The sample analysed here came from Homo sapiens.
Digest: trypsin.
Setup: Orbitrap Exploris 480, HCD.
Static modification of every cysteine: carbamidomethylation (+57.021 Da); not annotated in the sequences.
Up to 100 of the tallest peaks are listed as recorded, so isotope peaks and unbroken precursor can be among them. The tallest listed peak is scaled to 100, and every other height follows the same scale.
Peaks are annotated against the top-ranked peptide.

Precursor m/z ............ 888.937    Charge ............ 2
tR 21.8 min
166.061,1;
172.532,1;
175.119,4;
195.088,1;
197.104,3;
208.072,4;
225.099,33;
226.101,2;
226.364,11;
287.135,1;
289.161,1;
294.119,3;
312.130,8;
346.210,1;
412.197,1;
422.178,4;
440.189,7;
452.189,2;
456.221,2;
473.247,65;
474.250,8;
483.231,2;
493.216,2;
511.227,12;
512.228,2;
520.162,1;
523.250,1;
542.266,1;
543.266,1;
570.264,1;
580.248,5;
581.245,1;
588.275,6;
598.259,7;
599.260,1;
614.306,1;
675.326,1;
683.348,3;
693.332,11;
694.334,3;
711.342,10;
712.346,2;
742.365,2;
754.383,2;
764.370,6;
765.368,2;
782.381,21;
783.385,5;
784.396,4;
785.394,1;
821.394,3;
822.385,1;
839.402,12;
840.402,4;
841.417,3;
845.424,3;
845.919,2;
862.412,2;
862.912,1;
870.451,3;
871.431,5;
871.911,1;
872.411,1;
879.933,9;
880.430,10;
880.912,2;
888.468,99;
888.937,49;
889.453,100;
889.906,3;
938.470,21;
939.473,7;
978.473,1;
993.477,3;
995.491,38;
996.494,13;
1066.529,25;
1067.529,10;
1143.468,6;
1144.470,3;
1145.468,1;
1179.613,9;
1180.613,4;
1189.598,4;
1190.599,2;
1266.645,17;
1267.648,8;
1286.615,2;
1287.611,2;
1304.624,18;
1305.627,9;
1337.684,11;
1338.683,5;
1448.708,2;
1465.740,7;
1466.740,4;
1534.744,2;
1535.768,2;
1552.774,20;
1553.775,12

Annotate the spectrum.
175.119,y1 +R
289.161,y2 +N
473.247,y4 +PS
588.275,y5 +D
841.417,y8 +GPV
938.470,y9 +P
995.491,y10 +G
1066.529,y11 +A
1179.613,y12 +L
1266.645,y13 +S
1337.684,y14 +A
1465.740,y15 +Q
1552.774,y16 +S
845.424,y17++ +H
225.099,b2 +SH
312.130,b3 +S
440.189,b4 +Q
511.227,b5 +A
598.259,b6 +S
711.342,b7 +L
782.381,b8 +A
839.402,b9 +G
993.477,b11 +PG
1189.598,b13 +PV
1304.624,b14 +D
456.221,y4-NH3
570.264,y5-H2O
978.473,y10-NH3
1448.708,y15-NH3
294.119,b3-H2O
422.178,b4-H2O
493.216,b5-H2O
580.248,b6-H2O
693.332,b7-H2O
764.370,b8-H2O
821.394,b9-H2O
1286.615,b14-H2O
197.104,a2
412.197,a4
483.231,a5
683.348,a7
754.383,a8
879.933,prec-H2O++
888.937,prec++
287.135,int SQA
226.101,b2 13C
474.250,y4 13C
512.228,b5 13C
599.260,b6 13C
694.334,b7-H2O 13C
712.346,b7 13C
765.368,b8-H2O 13C
783.385,b8 13C
840.402,b9 13C
845.919,y17++ 13C
880.430,prec-H2O++ 13C
939.473,y9 13C
996.494,y10 13C
1067.529,y11 13C
1180.613,y12 13C
1190.599,b13 13C
1267.648,y13 13C
1287.611,b14-H2O 13C
1305.627,b14 13C
1338.683,y14 13C
1466.740,y15 13C
1553.775,y16 13C

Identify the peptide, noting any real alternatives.
SHSQASLAGPGPVDPSNR - confident

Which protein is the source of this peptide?
Cingulin (CGN, Q9P2M7), residues 135 to 152.